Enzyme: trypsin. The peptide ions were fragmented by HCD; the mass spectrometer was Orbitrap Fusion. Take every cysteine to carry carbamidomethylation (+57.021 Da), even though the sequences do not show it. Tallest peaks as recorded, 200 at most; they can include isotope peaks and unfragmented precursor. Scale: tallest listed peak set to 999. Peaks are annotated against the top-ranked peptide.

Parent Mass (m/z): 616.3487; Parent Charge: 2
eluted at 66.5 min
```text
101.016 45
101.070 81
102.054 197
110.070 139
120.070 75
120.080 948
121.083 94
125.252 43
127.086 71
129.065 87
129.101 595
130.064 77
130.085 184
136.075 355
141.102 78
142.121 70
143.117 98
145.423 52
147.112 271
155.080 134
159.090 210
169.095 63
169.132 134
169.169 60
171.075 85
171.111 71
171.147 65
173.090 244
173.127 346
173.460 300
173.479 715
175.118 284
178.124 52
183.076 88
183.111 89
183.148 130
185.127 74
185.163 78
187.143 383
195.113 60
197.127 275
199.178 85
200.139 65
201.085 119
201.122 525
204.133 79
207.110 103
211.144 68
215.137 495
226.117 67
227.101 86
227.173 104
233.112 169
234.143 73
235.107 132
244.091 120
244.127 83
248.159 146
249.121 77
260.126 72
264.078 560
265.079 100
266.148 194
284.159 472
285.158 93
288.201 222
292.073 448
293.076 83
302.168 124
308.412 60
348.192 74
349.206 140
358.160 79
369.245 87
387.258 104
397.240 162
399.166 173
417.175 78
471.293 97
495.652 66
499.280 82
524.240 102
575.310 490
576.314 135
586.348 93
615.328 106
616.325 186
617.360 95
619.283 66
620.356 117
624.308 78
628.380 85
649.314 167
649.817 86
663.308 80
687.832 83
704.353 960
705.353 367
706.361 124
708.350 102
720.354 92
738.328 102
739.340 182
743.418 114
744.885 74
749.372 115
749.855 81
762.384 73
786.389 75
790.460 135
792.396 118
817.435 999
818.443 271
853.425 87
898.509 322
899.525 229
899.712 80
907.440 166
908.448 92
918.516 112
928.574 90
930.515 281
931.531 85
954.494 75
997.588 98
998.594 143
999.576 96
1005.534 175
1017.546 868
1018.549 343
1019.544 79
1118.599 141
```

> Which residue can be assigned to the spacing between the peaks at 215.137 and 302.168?
Observed difference: 87.031. Matching residue: serine (S). Residue mass: 87.032.

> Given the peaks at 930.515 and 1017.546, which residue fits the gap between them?
They sit 87.031 apart, and that matches serine (S) (residue mass 87.032).

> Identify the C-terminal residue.
R, arginine.

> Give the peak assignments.
175.118	y1
288.201	y2
575.310	y5
704.353	y6
817.435	y7
930.515	y8
1017.546	y9
1118.599	y10
215.137	b2
302.168	b3
197.127	b2-H2O
284.159	b3-H2O
397.240	b4-H2O
187.143	a2
102.054	immonium E
576.314	y5 isotope
705.353	y6 isotope
706.361	y6 2nd isotope
818.443	y7 isotope
1018.549	y9 isotope
1019.544	y9 2nd isotope

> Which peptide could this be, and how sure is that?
{"LTSLLESAELR": "99%"}

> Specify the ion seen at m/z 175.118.
Identity of m/z 175.118: y1 - the last residue (R), charge 1+.

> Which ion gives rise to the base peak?
You are looking at y7 at m/z 817.435, which corresponds to the last 7 residues (LESAELR), charge 1+.

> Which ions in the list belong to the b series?
b2 and b3.

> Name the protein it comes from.
beta-N-acetylhexosaminidase (H4Q32_016495, A0ABQ8M860), residues 464 to 474; the same sequence is also encoded elsewhere (other genes: 1).